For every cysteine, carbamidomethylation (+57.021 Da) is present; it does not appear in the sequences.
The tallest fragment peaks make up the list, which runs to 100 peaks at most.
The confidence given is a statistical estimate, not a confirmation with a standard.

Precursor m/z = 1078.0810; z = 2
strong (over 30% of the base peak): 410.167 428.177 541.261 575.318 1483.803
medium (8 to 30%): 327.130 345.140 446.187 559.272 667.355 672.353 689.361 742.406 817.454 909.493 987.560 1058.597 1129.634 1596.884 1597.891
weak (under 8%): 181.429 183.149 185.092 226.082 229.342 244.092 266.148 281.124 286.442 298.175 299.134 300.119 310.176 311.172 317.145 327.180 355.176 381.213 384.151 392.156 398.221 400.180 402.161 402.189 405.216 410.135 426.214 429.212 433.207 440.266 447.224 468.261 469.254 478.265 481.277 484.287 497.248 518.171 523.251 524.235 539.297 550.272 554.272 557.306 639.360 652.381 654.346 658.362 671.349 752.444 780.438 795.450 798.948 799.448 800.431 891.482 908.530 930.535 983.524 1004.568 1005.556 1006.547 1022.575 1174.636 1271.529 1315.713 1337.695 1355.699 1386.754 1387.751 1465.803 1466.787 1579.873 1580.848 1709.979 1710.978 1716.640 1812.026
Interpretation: [+42.0106]-SNTTILPAWAAGLKNPPAYK
Probability: 99%
Modified residues: acetylation on the N-terminus
Calculated mass: 2154.1473 Da
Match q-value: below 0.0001
Protein match: ER membrane protein complex subunit 4 (CTHT_0039480, G0S4A5)
Species: Chaetomium thermophilum
Precursor neutral mass: 2154.147 Da
Stretches of unproven order: S1-N2, Y19-K20
Fragment assignments: 226.082: b2-H2O | 244.092: b2 | 266.148: internal PPA | 310.176: y2 | 317.145: a3 | 327.130: b3-H2O | 345.140: b3 | 355.176: internal PAW | 381.213: y3 | 426.214: internal PAWA | 428.177: b4-H2O | 429.212: internal PPAY | 446.187: b4 | 468.261: internal LPAW | 478.265: y4 | 497.248: internal PAWAA | 541.261: b5-H2O | 554.272: internal PAWAAG | 559.272: b5 | 575.318: y5 | 654.346: b6-H2O | 658.362: y12 2+ | 672.353: b6 | 689.361: y6 | 742.406: y14 2+ | 798.948: y15 2+ | 799.448: y15 2+ 13C | 800.431: y7-NH3 | 817.454: y7 | 930.535: y8 | 987.560: y9 | 1058.597: y10 | 1129.634: y11 | 1315.713: y12 | 1386.754: y13 | 1387.751: y13 13C | 1466.787: b14 | 1483.803: y14 | 1579.873: y15-NH3 | 1580.848: b15 | 1596.884: y15 | 1597.891: y15 13C | 1709.979: y16 | 1710.978: y16 13C

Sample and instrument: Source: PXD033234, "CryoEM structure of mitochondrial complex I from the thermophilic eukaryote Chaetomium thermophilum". The sample was taken from Thermochaetoides thermophila. Conditions of this sample: material: purified mitochondrial complex I. Enzyme used for proteolysis: trypsin. Tandem mass spectra were obtained on Orbitrap Fusion Lumos by means of HCD fragmentation.